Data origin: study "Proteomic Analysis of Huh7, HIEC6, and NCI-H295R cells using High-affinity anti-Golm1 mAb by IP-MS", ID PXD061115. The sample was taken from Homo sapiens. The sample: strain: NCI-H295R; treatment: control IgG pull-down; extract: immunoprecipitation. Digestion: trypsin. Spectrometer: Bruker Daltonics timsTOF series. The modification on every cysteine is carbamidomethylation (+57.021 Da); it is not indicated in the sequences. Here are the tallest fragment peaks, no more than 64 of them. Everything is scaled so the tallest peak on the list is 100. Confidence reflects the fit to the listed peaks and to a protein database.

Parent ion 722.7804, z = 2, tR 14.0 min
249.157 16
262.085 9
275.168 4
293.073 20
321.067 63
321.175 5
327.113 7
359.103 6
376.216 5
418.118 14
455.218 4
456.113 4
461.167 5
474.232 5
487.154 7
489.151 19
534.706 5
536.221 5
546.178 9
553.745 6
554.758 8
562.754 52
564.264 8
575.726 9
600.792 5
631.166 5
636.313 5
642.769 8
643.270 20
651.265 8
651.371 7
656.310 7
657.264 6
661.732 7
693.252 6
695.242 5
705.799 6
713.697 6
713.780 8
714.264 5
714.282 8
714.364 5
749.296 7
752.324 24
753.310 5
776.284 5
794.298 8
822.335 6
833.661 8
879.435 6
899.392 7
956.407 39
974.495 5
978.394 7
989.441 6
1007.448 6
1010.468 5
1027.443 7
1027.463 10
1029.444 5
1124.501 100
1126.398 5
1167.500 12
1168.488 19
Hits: {"CCPAGFTCDTQK": "high, 99%"}
Mass error: -8.2 ppm
Share of listed intensity explained: 60%
Cleavages seen: 9 of 11
Source protein: Progranulin (GRN, P28799)
Species: Homo sapiens
Measured neutral mass: 1443.546 Da
Peptide ends: one end was not made by the enzyme
Peak annotations: int(TC) = 262.085; y2 = 275.168; a2 = 293.073; b2 = 321.067; y3 = 376.216; b3 = 418.118; int(PAGFT) = 474.232; b4 = 489.151; b5 = 546.178; y10-H2O^2+ = 553.745; y10^2+ = 562.754; y11^2+ = 642.769; y5 = 651.265; b6 = 693.252; p-H2O^2+ = 713.780; p-NH3^2+ = 714.282; y6 = 752.324; b7-H2O = 776.284; b7 = 794.298; y7 = 899.392; y8 = 956.407; y9 = 1027.443; y10 = 1124.501